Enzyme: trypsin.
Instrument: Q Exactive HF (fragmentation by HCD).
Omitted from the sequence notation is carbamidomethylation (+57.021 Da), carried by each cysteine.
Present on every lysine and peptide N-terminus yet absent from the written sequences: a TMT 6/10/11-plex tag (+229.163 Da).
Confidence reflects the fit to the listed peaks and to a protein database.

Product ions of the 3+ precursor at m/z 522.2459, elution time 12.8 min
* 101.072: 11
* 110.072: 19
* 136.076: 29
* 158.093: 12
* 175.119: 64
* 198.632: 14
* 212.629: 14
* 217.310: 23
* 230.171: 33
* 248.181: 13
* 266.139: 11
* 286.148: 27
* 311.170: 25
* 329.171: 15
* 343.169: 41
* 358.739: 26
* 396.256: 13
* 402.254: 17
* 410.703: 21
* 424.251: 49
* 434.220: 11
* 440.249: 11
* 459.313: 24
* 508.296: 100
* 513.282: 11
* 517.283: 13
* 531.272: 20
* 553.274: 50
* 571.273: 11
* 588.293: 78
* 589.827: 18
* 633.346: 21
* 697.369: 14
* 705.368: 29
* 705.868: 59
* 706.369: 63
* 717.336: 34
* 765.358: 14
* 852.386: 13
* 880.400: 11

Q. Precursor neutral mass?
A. A neutral mass of 1563.716 Da follows from (m/z − 1.00728) × 3.

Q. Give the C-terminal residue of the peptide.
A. R (arginine).

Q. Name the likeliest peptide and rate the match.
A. {"GHM[Oxidation]NYEGPGMAR": "99%"}

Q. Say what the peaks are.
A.
imm H 110.072
imm Y 136.076
y1-NH3 158.093
y1 175.119
b2²⁺ 212.629
tag ion 230.171
y5²⁺ 266.139
b3²⁺ 286.148
b4²⁺ 343.169
a2 396.256
b2 424.251
y4 434.220
y5 531.272
b3-H2O 553.274
y6 588.293
y7 717.336
y8 880.400

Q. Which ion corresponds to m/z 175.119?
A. The annotation at m/z 175.119 is y1, which stands for the last residue (R), charge 1+.

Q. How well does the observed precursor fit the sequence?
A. By calculation the m/z is 522.2448, which means an error of +2.1 ppm.

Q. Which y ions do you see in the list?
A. y1, y4, y5, y6, y7 and y8.